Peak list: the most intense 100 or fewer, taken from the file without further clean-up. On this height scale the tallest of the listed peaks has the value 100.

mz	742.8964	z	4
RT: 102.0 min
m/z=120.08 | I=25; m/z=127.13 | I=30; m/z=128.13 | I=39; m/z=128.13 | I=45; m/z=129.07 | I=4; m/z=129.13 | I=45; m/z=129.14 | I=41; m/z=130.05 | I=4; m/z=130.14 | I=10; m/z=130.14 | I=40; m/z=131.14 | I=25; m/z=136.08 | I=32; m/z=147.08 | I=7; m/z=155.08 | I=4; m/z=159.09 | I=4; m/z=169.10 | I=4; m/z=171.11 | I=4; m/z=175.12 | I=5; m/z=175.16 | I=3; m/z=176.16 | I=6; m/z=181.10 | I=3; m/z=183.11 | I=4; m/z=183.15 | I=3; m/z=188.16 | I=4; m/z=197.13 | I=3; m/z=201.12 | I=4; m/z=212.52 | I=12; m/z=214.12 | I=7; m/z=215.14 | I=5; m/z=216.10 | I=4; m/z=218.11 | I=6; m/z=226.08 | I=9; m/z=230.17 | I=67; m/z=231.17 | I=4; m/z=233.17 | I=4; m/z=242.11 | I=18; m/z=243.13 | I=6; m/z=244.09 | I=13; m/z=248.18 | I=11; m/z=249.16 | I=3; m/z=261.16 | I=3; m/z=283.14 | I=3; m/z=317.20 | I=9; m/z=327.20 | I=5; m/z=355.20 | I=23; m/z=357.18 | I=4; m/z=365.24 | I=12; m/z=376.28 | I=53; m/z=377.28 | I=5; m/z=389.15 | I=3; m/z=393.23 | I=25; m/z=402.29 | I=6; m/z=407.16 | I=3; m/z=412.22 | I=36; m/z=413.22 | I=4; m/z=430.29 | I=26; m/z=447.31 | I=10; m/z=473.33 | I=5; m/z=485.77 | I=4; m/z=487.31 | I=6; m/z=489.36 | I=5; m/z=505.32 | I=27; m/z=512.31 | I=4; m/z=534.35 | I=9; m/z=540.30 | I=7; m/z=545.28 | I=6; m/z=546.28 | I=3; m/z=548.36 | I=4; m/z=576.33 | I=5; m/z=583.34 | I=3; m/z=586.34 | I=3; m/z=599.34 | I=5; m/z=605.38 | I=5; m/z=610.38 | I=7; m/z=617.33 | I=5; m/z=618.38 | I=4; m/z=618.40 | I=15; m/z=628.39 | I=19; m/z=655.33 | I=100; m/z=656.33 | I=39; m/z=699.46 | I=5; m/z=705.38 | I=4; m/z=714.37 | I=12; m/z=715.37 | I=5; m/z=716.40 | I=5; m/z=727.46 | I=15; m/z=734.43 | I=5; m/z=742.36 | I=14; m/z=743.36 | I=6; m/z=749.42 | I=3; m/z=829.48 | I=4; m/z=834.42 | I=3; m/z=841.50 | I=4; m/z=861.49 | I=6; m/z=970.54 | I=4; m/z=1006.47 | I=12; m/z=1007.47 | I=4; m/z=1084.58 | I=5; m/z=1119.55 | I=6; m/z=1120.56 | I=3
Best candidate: [TMT6plex]-SIPTVNENLENYYLEVNELEK[TMT6plex], probability 99%
Modifications: a TMT 6/10/11-plex tag on the N-terminus and a TMT 6/10/11-plex tag on K21
Molecular formula: C127[13C]8H212N28[15N]2O44
Bond coverage: 11 of 20
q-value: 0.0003
Organism: Mus musculus
Observed mass: 2967.556 Da
Residues the ladder does not order: P3-T4, L9-V16, N17-E18
What each peak is: 127.13 is reporter ion; 128.13 is reporter ion; 128.13 is reporter ion; 129.13 is reporter ion; 129.14 is reporter ion; 130.14 is reporter ion; 130.14 is reporter ion; 131.14 is reporter ion; 136.08 is immonium Y; 230.17 is tag ion; 231.17 is tag ion 13C; 317.20 is b1; 357.18 is int. ENL; 376.28 is y1; 377.28 is y1 13C; 389.15 is int. ENY-H2O; 402.29 is a2; 407.16 is int. ENY; 412.22 is int. PTVN; 413.22 is int. PTVN 13C; 430.29 is b2; 487.31 is y2-H2O; 505.32 is y2; 610.38 is b4-H2O; 618.40 is y3; 628.39 is b4; 699.46 is a5; 727.46 is b5; 841.50 is b6; 861.49 is y5; 970.54 is b7; 1084.58 is b8

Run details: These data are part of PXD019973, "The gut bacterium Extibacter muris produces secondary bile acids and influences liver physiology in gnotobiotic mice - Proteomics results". Material from Mus musculus was analysed. Conditions of this sample: material: liver. The protease used was trypsin. Instrument used: Q Exactive HF.